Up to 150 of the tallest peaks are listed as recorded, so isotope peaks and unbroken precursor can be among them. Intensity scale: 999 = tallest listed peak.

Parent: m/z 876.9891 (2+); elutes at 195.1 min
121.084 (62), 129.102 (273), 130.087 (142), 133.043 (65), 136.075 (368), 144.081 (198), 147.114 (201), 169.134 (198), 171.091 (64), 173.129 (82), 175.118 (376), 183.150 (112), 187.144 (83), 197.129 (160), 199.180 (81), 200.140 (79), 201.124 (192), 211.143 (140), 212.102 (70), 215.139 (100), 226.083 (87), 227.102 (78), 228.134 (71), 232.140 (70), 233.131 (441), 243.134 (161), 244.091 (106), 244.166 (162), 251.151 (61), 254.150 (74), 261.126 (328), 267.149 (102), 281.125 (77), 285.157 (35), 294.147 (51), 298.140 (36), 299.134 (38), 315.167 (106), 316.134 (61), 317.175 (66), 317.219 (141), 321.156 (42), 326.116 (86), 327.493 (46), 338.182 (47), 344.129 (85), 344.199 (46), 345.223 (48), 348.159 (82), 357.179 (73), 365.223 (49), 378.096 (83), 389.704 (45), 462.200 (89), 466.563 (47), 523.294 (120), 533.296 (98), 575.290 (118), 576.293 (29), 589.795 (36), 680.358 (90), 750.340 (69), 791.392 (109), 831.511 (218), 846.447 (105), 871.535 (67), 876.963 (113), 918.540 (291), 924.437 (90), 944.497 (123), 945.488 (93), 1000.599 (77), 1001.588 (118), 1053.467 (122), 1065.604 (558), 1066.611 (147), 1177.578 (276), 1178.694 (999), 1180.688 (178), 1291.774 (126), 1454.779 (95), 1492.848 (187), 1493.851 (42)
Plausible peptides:
1) M[Oxidation]ISNILFSPLYIIGR, 99%
Modifications: oxidation on M1; Elemental formula: C82H133N19O21S; Monoisotopic mass: 1751.9644 Da; Error: -0.4 ppm; Bonds covered: 10 of 14; Observed mass: 1751.964 Da
Marked peaks:
  136.075 immonium Y
  173.129 internal-IS-CO
  175.118 y1
  183.150 internal-PL-CO
  197.129 b2-CH4SO
  200.140 internal-NI-CO
  201.124 internal-IS
  211.143 internal-PL
  228.134 internal-NI
  232.140 y2
  233.131 a2
  261.126 b2
  315.167 internal-ISN
  345.223 y3
  348.159 b3
  462.200 b4
  575.290 b5
  576.293 b5 M+1
  831.511 y7
  918.540 y8
  1065.604 y9
  1066.611 y9 M+1
  1178.694 y10
  1291.774 y11
  1492.848 y13
  1493.851 y13 M+1

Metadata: The sample was taken from Schistosoma mansoni. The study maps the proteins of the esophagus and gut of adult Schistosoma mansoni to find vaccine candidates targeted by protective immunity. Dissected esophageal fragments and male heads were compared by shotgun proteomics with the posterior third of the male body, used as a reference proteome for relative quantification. Sample details: material: male posterior third (back end); time: adult, 45 days after mouse infection; sex: male. Protein digestion was performed with trypsin.